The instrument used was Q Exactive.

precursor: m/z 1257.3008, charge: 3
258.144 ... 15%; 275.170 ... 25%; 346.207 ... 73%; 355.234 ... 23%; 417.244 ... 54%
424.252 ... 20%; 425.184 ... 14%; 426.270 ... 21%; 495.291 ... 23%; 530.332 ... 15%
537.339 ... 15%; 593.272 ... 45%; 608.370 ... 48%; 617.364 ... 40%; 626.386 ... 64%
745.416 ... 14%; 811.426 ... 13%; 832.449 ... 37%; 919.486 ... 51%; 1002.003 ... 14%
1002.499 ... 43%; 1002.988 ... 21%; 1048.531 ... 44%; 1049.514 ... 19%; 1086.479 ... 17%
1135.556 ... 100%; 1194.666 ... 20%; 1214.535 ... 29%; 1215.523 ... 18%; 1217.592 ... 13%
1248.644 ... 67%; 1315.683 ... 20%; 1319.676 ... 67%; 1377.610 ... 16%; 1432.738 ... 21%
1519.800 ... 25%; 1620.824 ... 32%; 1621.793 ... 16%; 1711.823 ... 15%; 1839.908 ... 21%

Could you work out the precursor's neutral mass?
3768.881 Da, the result of (m/z minus 1.00728) times 3.

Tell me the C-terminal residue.
Lysine (K).

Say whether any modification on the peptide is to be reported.
Affirmative: carbamidomethylation on C14.

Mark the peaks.
275.170 y2
346.207 y3
417.244 y4
530.332 y5
617.364 y6
745.416 y7
832.449 y8
919.486 y9
1048.531 y10
1135.556 y11
1248.644 y12
1319.676 y13
1432.738 y14
1519.800 y15
1620.824 y16
355.234 b3
426.270 b4
626.386 b6
1194.666 b11
1839.908 b16
258.144 y2-NH3
495.291 b5-H2O
608.370 b6-H2O

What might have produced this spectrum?
QLLASLPQTELDEC[Carbamidomethyl]IQYFTSLALSESSQSLAAQK
Confidence in the match: near certain, 99%
Could also be: n/a

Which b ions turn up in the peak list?
b3, b4, b6, b11 and b16.

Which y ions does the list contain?
y2, y3, y4, y5, y6, y7, y8, y9, y10, y11, y12, y13, y14, y15 and y16.

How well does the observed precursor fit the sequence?
Theoretical m/z 1257.2995; mass error +1.0 ppm.

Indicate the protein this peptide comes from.
Protein SERAC1 (SERAC1, Q96JX3), residues 213 to 246.